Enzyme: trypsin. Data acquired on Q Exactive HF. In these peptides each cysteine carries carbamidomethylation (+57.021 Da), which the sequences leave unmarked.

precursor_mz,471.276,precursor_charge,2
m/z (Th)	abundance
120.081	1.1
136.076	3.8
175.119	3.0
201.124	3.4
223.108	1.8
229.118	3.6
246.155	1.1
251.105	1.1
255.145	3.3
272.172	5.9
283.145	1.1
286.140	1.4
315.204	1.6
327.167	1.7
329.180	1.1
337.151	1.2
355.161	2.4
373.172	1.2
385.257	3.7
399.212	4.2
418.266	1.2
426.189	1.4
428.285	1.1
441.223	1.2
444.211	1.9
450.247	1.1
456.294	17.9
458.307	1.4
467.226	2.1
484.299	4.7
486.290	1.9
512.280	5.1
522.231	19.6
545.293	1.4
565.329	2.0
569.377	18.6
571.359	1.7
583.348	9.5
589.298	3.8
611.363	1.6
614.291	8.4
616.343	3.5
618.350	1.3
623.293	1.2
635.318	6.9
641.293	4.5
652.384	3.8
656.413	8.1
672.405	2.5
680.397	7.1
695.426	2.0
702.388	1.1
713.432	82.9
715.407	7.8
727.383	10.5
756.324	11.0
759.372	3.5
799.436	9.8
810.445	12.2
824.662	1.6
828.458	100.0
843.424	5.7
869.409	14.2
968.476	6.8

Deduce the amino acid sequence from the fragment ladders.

Converting the precursor at m/z 471.276 (2+) to neutral mass gives 940.537 Da.

We read the y series from the C-terminus, starting from water plus a proton (19.018):
y1 175.119: +156.101 = R
y2 272.172: +97.053 = P
y3 385.257: +113.085 = L/I
y4 456.294: +71.037 = A
y5 569.377: +113.083 = L/I
y6 656.413: +87.036 = S
y7 713.432: +57.019 = G
y8 828.458: +115.026 = D
Last y -> MH+ (whole peptide): 113.09 = L/I

b-ion ladder, read starting at the N-terminus, from a single proton (1.007):
b2 229.118: +228.111 = a gap that could be D + L/I, or E + V, or M + P
b3 286.140: +57.022 = G
b4 373.172: +87.032 = S

IDGSLAIPR, calculated mass 940.534 Da, is the peptide that was matched. These steps cannot tell L from I.

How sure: very strong
Marked peaks: 175.119 [y1] | 272.172 [y2] | 385.257 [y3] | 456.294 [y4] | 569.377 [y5] | 656.413 [y6] | 713.432 [y7] | 828.458 [y8] | 229.118 [b2] | 286.140 [b3] | 373.172 [b4] | 255.145 [y2-17] | 695.426 [y7-18] | 810.445 [y8-18] | 355.161 [b4-18] | 201.124 [a2] | 329.180 [internal GSLA]